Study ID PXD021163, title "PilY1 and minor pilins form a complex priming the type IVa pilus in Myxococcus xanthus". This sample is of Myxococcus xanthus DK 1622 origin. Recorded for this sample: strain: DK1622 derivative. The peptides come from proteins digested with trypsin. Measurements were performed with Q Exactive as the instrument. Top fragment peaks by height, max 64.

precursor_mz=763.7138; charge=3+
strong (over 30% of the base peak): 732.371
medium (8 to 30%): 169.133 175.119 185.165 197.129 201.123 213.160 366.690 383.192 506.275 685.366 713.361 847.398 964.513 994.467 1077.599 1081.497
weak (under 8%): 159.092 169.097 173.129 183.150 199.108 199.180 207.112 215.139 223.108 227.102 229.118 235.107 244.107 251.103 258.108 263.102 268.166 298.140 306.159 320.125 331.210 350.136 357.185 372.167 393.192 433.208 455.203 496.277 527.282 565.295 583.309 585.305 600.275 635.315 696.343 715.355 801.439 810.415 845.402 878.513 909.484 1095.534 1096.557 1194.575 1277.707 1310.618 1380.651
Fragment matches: y1+ +R 175.119 | y2+ +M 306.159 | y3+ +S 393.192 | y4+ +L 506.275 | y5+ +E 635.315 | y6+ +P 732.371 | y6++ 366.690 | y7+ +D 847.398 | y8+ +F 994.467 | y9+ +S 1081.497 | y10+ +L 1194.575 | y12+ +AD 1380.651 | b2+ +LV 213.160 | b5+ +EQG 527.282 | b6+ +W 713.361 | b7+ +P 810.415 | b8+ +V 909.484 | a2+ 185.165 | a6+ 685.366 | int. PV-CO 169.133 | int. LS-CO 173.129 | int. PV 197.129 | int. PE-CO 199.108 | int. LS 201.123 | int. SF-CO 207.112 | int. PE 227.102 | int. VE 229.118 | int. SF 235.107 | int. GW 244.107 | int. EQ 258.108 | int. FD 263.102 | int. PVA 268.166 | int. SFD 350.136 | int. QGW 372.167 | int. PVAD 383.192 | int. PVADL 496.277 | int. PVADLS 583.309 | immonium W 159.092
Candidates, best first:
1. LVEQGWPVADLSFDPELSMR [99%]
Modifications: none | Chemical formula: C103H157N25O32S | Theoretical neutral mass: 2288.1147 Da | Mass error: +2.1 ppm | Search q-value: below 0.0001 | Source protein: HAD superfamily (Subfamily IG) hydrolase, 5'-nucleotidase (MXAN_7091, Q1CWL9) | Residues: 56-75 | Measured neutral mass: 2288.120 Da